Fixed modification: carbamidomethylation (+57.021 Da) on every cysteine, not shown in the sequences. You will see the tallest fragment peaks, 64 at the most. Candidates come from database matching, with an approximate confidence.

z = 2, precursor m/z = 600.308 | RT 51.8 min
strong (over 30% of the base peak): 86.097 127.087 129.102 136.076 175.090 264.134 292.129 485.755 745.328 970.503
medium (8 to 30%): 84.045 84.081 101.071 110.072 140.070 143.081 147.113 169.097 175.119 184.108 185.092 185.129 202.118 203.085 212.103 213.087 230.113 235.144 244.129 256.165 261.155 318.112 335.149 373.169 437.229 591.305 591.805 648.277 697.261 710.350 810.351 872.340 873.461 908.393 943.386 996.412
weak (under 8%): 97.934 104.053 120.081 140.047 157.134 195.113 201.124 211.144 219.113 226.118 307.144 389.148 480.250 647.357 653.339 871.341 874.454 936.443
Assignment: QTPPEGVMVNK
Chance of being right: 99%
PTMs: none
Formula: C51H86N14O17S
Calculated mass: 1198.6016 Da
Matched intensity: 31%
Cleavages seen: 5 of 10
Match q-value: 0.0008
Taxon: Nematostella vectensis
Ion assignments: 485.755 is y9++; 129.102 is y1-H2O; 970.503 is y9; 101.071 is a1; 212.103 is b2-H2O; 202.118 is a2; 84.081 is immonium K-NH3; 591.805 is precursor-H2O++ 13C; 230.113 is b2; 147.113 is y1; 591.305 is precursor-H2O++; 261.155 is y2; 437.229 is y8++; 213.087 is b2-NH3; 244.129 is y2-NH3; 84.045 is immonium E-H2O; 104.053 is immonium M; 647.357 is y6

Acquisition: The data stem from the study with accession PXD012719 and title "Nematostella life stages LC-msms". Taxonomy: Nematostella vectensis. Proteolytic enzyme: trypsin. Spectra were acquired by HCD fragmentation; the instrument was Q Exactive.